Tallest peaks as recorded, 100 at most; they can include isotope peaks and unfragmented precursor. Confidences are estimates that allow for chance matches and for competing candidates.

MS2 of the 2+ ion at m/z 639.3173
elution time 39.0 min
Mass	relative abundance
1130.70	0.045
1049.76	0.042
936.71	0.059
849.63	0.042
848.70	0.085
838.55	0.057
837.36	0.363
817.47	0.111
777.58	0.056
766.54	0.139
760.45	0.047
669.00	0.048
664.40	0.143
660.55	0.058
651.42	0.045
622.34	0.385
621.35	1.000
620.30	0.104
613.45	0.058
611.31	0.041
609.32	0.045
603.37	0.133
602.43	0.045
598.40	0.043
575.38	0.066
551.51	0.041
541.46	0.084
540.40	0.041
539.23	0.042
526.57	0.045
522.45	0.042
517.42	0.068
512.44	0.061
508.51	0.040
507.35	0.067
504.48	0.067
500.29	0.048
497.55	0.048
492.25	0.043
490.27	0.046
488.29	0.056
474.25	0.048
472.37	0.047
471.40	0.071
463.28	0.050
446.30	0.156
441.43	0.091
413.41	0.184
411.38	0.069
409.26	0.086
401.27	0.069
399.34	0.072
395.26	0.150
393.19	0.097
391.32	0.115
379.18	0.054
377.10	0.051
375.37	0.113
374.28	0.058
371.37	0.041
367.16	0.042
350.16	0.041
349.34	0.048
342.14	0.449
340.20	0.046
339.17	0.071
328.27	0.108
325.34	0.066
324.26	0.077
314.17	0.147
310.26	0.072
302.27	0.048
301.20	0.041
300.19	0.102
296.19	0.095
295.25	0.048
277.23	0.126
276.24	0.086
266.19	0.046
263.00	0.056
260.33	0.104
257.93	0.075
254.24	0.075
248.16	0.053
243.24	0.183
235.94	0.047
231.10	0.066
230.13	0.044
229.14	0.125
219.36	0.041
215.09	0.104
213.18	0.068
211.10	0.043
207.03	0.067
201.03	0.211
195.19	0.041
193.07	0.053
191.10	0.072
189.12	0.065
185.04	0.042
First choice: IDLVADM[+15.9949]LDEK
Match confidence: secure
Next best: n/a
Mods: oxidation on M7
Precursor mass error: -1.6 ppm
Intensity explained: 25%
Bond coverage: 7 of 10
From protein: Armadillo repeat-containing protein 12 (Armc12, Q80X86)
Residues: 112-122
Observed mass: 1276.620 Da
Cleavage: one end was not made by the enzyme
Peak assignments:
ion	m/z
a2	201.03
b2-H2O	211.10
b2	229.14
y2	276.24
a3	314.17
b3-H2O	324.26
b3	342.14
y3	391.32
a4	413.41
b4	441.43
b5	512.44
b6-H2O	609.32
y5	651.42
y6	766.54
y7	837.36
y7 isotope	838.55

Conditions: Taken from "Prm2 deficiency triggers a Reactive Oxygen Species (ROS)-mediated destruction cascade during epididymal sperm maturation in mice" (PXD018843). Taxonomy: Mus musculus. Digestion of the proteins employed trypsin. How were the spectra acquired? On LTQ Orbitrap Elite, using CID. Fragments were measured at unit resolution, so match them within 0.5 m/z.